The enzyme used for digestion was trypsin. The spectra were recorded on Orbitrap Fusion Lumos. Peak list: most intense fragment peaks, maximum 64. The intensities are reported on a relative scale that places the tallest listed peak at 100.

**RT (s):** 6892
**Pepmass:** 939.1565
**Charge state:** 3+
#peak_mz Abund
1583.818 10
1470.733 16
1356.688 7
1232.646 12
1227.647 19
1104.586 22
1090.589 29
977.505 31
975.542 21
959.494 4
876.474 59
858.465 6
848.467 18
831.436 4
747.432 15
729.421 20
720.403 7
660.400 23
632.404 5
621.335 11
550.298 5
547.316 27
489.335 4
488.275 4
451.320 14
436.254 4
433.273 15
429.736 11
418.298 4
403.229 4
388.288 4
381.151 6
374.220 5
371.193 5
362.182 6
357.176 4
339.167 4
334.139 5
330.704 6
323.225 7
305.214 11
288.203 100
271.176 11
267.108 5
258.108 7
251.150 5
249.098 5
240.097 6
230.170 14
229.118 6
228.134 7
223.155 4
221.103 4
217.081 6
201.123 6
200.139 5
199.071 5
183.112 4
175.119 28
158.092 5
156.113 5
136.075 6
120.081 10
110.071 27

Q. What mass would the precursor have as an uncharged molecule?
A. 2814.448 Da, i.e. (m/z − 1.00728) × 3.

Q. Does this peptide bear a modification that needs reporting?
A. Yes, it has a TMTpro tag on the N-terminus.

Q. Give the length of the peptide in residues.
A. 21 amino acid residues.

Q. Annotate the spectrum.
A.
| m/z | ion |
|---|---|
| 110.07 | imm(H) |
| 120.08 | imm(F) |
| 158.09 | y_1-NH3 |
| 175.12 | y_1 |
| 183.11 | internal LS-H2O |
| 199.07 | internal SE-H2O |
| 200.14 | internal NL-CO |
| 201.12 | internal LS |
| 217.08 | internal SE |
| 223.16 | internal HL-CO |
| 228.13 | internal NL |
| 229.12 | internal EV |
| 240.10 | internal EQ-H2O |
| 249.10 | internal EH-H2O |
| 251.15 | internal HL |
| 258.11 | internal EQ |
| 267.11 | internal EH |
| 271.18 | y_2-NH3 |
| 288.20 | y_2 |
| 305.21 | whole tag |
| 334.14 | internal AFD |
| 339.17 | internal VEQ-H2O |
| 357.18 | internal VEQ |
| 371.19 | internal EQL |
| 381.15 | internal NEH |
| 403.23 | y_3 |
| 433.27 | b_1 |
| 547.32 | b_2 |
| 550.30 | y_4 |
| 621.34 | y_5 |
| 632.40 | a_3 |
| 660.40 | b_3 |
| 720.40 | y_6 |
| 729.42 | b_4-H2O |
| 747.43 | b_4 |
| 831.44 | y_7-NH3 |
| 848.47 | y_7 |
| 858.47 | b_5-H2O |
| 876.47 | b_5 |
| 959.49 | y_8-H2O |
| 975.54 | b_6 |
| 977.51 | y_8 |
| 1090.59 | y_9 |
| 1104.59 | b_7 |
| 1227.65 | y_10 |
| 1232.65 | b_8 |
| 1356.69 | y_11 |
| 1470.73 | y_12 |
| 1583.82 | y_13 |

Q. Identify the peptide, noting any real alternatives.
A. [TMTpro]-QNLSEVEQLNEHLEQVAFDLR [0.99]

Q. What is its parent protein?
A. Thyroid hormone receptor interactor 11 (Trip11, B2RY51), residues 656 to 676.

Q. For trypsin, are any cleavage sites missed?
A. Count: 0.

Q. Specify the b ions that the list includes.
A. b1, b2, b3, b4, b5, b6, b7 and b8.

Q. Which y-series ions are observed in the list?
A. y1, y2, y3, y4, y5, y6, y7, y8, y9, y10, y11, y12 and y13.